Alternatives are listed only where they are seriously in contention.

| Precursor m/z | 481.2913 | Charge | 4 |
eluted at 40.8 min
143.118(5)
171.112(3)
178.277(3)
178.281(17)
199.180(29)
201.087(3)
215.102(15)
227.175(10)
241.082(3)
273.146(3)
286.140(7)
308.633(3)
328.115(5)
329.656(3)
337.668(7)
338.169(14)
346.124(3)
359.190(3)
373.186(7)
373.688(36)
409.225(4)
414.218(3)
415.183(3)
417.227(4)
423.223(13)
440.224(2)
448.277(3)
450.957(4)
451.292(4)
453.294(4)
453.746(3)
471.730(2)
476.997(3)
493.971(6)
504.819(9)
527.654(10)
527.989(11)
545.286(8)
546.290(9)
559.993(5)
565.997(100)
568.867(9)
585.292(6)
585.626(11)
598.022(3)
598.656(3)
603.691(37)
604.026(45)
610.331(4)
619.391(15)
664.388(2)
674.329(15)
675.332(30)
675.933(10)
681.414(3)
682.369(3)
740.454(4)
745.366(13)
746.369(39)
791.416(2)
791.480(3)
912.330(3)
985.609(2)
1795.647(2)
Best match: IIDTEITKLTIPVRPGR (prob. 99%)
Modifications: none
Formula: C86H152N24O25
Theoretical neutral mass: 1921.1360 Da
Matched intensity: 49%
Assignments:
  566.00 y15^3
  604.03 y16^3 13C
  603.69 y16^3
  199.18 a2
  619.39 y11^2
  527.99 y14^3 13C
  527.65 y14^3
  227.18 b2
  675.93 y12^2
  568.87 y10^2
  504.82 y9^2
  493.97 y13^3
  328.12 int. DTE-18
  451.29 y12^3 13C
  740.45 y13^2
  450.96 y12^3
  681.41 y6
  448.28 y8^2
  346.12 int. DTE
  664.39 y6-17

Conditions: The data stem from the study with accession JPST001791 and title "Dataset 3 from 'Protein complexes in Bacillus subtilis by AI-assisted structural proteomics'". Origin (species): Bacillus subtilis subsp. subtilis str. 168. Conditions of this sample: strain: 168; material: cells, soluble proteome; treatment: in-cell crosslinking with DSSO; extract: crosslinked peptides enriched by cation exchange and size exclusion chromatography. Digestion of the proteins employed trypsin. The mass spectrometer was Orbitrap Fusion Lumos.